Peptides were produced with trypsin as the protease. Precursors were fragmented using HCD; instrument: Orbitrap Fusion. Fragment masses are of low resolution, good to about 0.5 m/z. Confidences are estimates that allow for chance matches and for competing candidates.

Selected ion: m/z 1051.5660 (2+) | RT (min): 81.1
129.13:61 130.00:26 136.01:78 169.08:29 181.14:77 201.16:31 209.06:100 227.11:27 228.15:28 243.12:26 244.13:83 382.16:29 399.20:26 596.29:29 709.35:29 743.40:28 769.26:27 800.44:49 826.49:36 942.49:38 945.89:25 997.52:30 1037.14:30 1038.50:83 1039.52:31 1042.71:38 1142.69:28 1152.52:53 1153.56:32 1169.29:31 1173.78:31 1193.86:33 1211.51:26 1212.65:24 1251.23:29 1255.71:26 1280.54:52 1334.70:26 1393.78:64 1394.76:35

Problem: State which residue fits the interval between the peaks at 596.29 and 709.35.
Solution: The gap amounts to 113.06; the matching residue is leucine or isoleucine (L/I) at residue mass 113.08.

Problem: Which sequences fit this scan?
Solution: FAYVDILQNPDIRAELPK, 0.99

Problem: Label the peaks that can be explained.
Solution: 129.13 y1-H2O; 136.01 imm Y; 201.16 b2-H2O; 227.11 y2-NH3; 244.13 y2; 382.16 b3; 596.29 b5; 709.35 b6; 826.49 y7; 942.49 y16++; 1038.50 y9; 1039.52 y9 13C; 1042.71 prec-H2O++; 1152.52 y10; 1153.56 y10 13C; 1280.54 y11; 1393.78 y12; 1394.76 y12 13C